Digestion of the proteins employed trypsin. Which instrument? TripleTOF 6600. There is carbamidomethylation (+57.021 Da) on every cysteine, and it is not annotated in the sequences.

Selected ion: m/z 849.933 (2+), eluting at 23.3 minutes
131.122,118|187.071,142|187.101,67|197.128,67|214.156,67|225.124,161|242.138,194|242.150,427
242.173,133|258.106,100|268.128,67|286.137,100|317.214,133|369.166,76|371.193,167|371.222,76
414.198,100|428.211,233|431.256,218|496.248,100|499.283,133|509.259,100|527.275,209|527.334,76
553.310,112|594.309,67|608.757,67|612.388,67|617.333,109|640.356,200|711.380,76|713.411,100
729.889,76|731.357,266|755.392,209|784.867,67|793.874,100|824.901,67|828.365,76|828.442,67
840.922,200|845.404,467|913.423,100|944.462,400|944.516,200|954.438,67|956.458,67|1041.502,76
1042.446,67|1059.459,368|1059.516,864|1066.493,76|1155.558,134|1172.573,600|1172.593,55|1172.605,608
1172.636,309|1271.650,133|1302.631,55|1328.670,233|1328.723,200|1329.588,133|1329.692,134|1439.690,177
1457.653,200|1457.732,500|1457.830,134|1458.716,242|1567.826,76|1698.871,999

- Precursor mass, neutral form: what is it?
  1697.851 Da, found by subtracting 1.00728 from the m/z and multiplying the difference by 2.

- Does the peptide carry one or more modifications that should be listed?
  No.

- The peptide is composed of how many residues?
  It has 16 residues.

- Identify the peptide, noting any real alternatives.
  IQEGVLDVNNDANGIK, 0.99

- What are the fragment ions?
  - y3, 317.214
- y4, 431.256
- y6, 617.333
- y7, 731.357
- y8, 845.404
- y9, 944.462
- y10, 1059.516
- y11, 1172.593
- y12, 1271.650
- y13, 1328.670
- y14, 1457.732
- b2, 242.150
- b3, 371.193
- b4, 428.211
- b5, 527.275
- b6, 640.356
- b7, 755.392
- b14, 1439.690
- y8-NH3, 828.365
- y8-H2O^2+, 414.198
- y10-H2O, 1041.502
- y10-NH3, 1042.446
- y11-NH3, 1155.558
- y15-H2O, 1567.826
- y15-NH3^2+, 784.867
- b2-NH3, 225.124
- b5-H2O, 509.259
- a2, 214.156
- a5, 499.283
- p-H2O^2+, 840.922
- p, 1698.871
- internal-EG, 187.071
- internal-QE, 258.106
- internal-EGV-H2O, 268.128
- internal-EGV, 286.137
- y13 isotope, 1329.692
- y14 isotope, 1458.716

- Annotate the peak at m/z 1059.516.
  Identity of m/z 1059.516: y10 - the last 10 residues (DVNNDANGIK), charge 1+.

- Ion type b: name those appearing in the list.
  b2, b3, b4, b5, b6, b7 and b14.

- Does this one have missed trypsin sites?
  No missed sites.

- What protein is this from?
  Ras family protein (T265_06197, A0A074ZH67), residues 166 to 181.